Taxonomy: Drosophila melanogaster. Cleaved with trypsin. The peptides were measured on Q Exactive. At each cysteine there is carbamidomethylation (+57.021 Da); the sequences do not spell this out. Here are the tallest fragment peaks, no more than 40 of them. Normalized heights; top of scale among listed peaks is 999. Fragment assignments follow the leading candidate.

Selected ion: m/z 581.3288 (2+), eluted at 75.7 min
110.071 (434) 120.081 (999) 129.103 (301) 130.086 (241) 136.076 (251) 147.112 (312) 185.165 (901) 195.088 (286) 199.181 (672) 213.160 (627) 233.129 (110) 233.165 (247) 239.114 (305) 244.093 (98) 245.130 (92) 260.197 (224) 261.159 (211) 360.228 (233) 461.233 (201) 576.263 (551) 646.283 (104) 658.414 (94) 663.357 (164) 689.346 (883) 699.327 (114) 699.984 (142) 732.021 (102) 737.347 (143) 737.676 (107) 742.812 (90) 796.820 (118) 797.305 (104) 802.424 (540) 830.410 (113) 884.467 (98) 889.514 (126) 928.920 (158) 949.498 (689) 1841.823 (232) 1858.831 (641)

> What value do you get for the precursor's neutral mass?
Take the m/z, subtract 1.00728, multiply what remains by 2, and you get 1160.643 Da.

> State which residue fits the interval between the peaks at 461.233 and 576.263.
They sit 115.030 apart, and that matches asparagine (N) with deamidation (residue mass 115.027).

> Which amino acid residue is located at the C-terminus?
The residue is lysine (K).

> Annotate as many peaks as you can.
imm(F)	120.081
a2+	185.165
y7+	689.346
y9+	949.498
b2+	213.160
y6+	576.263
y8+	802.424
y1+	147.112
y1-H2O+	129.103
int. LF-CO	233.165
y1-NH3+	130.086
b3+	360.228
int. LF	261.159
y5+	461.233
int. DAG	244.093

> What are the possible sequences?
VLFLLN[Deamidated]ADAGK [firm, 99%]